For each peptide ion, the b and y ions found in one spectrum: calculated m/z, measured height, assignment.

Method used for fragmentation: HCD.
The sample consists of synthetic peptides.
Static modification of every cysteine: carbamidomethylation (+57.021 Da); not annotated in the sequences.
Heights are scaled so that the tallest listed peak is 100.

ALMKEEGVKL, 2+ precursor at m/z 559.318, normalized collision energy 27
(132.102, 7%) y(1)
(185.128, 28%) b(2)
(260.197, 48%) y(2)
(316.169, 4%) b(3)
(359.265, 2%) y(3)
(401.737, 5%) y(7)++
(416.287, 10%) y(4)
(444.264, 2%) b(4)
(467.257, 48%) y(8)++
(493.771, 10%) b(9)++
(523.799, 18%) y(9)++
(545.329, 6%) y(5)
(573.307, 5%) b(5)
(702.349, 12%) b(6)
(759.371, 12%) b(7)
(802.467, 36%) y(7)
(858.439, 100%) b(8)
(933.507, 59%) y(8)
(986.534, 7%) b(9)

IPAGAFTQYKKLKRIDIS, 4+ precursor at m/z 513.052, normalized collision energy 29
(106.050, 9%) y(1)
(211.144, 6%) b(2)
(219.134, 3%) y(2)
(339.203, 2%) b(4)
(486.814, 2%) y(8)++
(547.323, 5%) y(13)+++
(550.861, 3%) y(9)++
(557.308, 2%) b(6)
(571.002, 5%) y(14)+++
(590.009, 21%) y(15)+++
(603.346, 3%) y(5)
(611.024, 17%) b(16)+++
(613.688, 38%) y(16)+++
(632.393, 8%) y(10)++
(646.039, 100%) y(17)+++
(658.356, 3%) b(7)
(696.422, 5%) y(11)++
(746.946, 8%) y(12)++
(820.480, 6%) y(13)++
(855.999, 3%) y(14)++
(884.509, 17%) y(15)++
(920.028, 11%) y(16)++

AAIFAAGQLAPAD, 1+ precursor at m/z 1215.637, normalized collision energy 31
(256.166, 32%) b(3)
(302.135, 58%) y(3)
(373.172, 28%) y(4)
(403.234, 52%) b(4)
(474.271, 64%) b(5)
(545.308, 68%) b(6)
(602.330, 30%) b(7)
(730.388, 100%) b(8)
(843.472, 78%) b(9)
(914.509, 16%) b(10)

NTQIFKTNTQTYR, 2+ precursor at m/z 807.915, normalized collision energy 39
(175.119, 29%) y(1)
(216.098, 40%) b(2)
(338.182, 11%) y(2)
(344.156, 53%) b(3)
(439.230, 14%) y(3)
(457.241, 11%) b(4)
(506.265, 8%) y(8)++
(567.289, 8%) y(4)
(579.799, 5%) y(9)++
(668.336, 15%) y(5)
(750.894, 2%) y(12)++
(782.379, 28%) y(6)
(833.452, 2%) b(7)
(883.427, 86%) y(7)
(1011.522, 61%) y(8)
(1158.590, 100%) y(9)
(1271.674, 37%) y(10)
(1399.733, 10%) y(11)

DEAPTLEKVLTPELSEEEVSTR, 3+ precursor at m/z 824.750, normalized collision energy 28
(175.119, 8%) y(1)
(245.077, 76%) b(2)
(276.167, 6%) y(2)
(316.114, 23%) b(3)
(363.199, 24%) y(3)
(413.167, 2%) b(4)
(462.267, 17%) y(4)
(468.717, 2%) y(8)++
(492.256, 3%) b(9)++
(514.214, 1%) b(5)
(525.259, 3%) y(9)++
(548.798, 2%) b(10)++
(591.310, 22%) y(5)
(599.322, 6%) b(11)++
(627.298, 5%) b(6)
(638.307, 100%) y(11)++
(647.848, 1%) b(12)++
(688.831, 19%) y(12)++
(712.369, 3%) b(13)++
(720.352, 38%) y(6)
(756.341, 9%) b(7)
(768.911, 1%) b(14)++
(849.395, 28%) y(7)
(858.954, 5%) y(15)++
(884.436, 4%) b(8)
(923.476, 5%) y(16)++
(936.427, 70%) y(8)
(980.018, 3%) y(17)++
(983.504, 13%) b(9)
(1030.542, 5%) y(18)++
(1049.511, 28%) y(9)
(1079.068, 34%) y(19)++
(1096.589, 16%) b(10)
(1114.586, 6%) y(20)++
(1178.554, 9%) y(10)
(1197.636, 22%) b(11)
(1275.606, 34%) y(11)
(1376.654, 7%) y(12)
(1423.731, 1%) b(13)

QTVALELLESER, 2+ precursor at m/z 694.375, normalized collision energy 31
(175.119, 20%) y(1)
(230.114, 27%) b(2)
(304.162, 4%) y(2)
(329.182, 14%) b(3)
(391.194, 23%) y(3)
(400.219, 11%) b(4)
(513.303, 2%) b(5)
(520.236, 33%) y(4)
(633.320, 47%) y(5)
(642.346, 3%) b(6)
(746.404, 80%) y(6)
(755.430, 2%) b(7)
(875.447, 100%) y(7)
(988.531, 70%) y(8)
(1059.568, 89%) y(9)
(1158.636, 59%) y(10)
(1259.684, 10%) y(11)